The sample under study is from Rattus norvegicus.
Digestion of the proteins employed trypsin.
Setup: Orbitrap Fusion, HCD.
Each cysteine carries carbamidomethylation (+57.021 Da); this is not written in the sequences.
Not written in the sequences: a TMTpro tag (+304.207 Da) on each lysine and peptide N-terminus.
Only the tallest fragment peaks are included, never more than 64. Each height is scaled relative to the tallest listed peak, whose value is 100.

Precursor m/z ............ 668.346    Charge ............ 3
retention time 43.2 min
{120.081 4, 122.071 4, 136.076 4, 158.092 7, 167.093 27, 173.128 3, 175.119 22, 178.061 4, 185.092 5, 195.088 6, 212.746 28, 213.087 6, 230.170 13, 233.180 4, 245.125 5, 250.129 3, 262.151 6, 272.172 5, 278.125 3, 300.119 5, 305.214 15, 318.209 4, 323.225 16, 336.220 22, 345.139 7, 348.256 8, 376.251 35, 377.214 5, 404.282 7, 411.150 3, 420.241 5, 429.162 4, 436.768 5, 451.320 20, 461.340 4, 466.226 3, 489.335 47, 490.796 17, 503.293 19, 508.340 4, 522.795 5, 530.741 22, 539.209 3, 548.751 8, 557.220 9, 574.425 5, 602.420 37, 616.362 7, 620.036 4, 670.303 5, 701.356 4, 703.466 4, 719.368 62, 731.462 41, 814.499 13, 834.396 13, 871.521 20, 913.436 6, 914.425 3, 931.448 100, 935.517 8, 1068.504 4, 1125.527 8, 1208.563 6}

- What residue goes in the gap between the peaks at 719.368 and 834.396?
  Spacing 115.028 -> aspartate (D), residue mass 115.027.

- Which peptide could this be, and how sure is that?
  ALLEM(ox)GHPDSEQISR - confident

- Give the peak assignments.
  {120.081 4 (?), 122.071 4 (?), 136.076 4 (?), 158.092 7 (y1-17), 167.093 27 (internal GH-28), 173.128 3 (?), 175.119 22 (y1), 178.061 4 (?), 185.092 5 (internal PD-28), 195.088 6 (internal GH), 212.746 28 (?), 213.087 6 (internal PD), 230.170 13 (?), 233.180 4 (?), 245.125 5 (y2-17), 250.129 3 (?), 262.151 6 (y2), 272.172 5 (?), 278.125 3 (?), 300.119 5 (internal PDS), 305.214 15 (whole tag), 318.209 4 (?), 323.225 16 (?), 336.220 22 (?), 345.139 7 (internal SEQ), 348.256 8 (a1), 376.251 35 (b1), 377.214 5 (?), 404.282 7 (?), 411.150 3 (?), 420.241 5 (?), 429.162 4 (internal PDSE), 436.768 5 (?), 451.320 20 (?), 461.340 4 (a2), 466.226 3 (y8^2), 489.335 47 (b2), 490.796 17 (?), 503.293 19 (y4), 508.340 4 (?), 522.795 5 (?), 530.741 22 (?), 539.209 3 (?), 548.751 8 (?), 557.220 9 (internal PDSEQ), 574.425 5 (a3), 602.420 37 (b3), 616.362 7 (?), 620.036 4 (?), 670.303 5 (internal PDSEQI), 701.356 4 (y6-18), 703.466 4 (a4), 719.368 62 (y6), 731.462 41 (b4), 814.499 13 (b5-64), 834.396 13 (y7), 871.521 20 (b6-64), 913.436 6 (y8-18), 914.425 3 (y8-17), 931.448 100 (y8), 935.517 8 (b6), 1068.504 4 (y9), 1125.527 8 (y10), 1208.563 6 (y11-64)}

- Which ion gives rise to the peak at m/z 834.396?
  Identity of m/z 834.396: y7 - the last 7 residues (DSEQISR), charge 1+.

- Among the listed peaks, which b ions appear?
  b1, b2, b3, b4 and b6.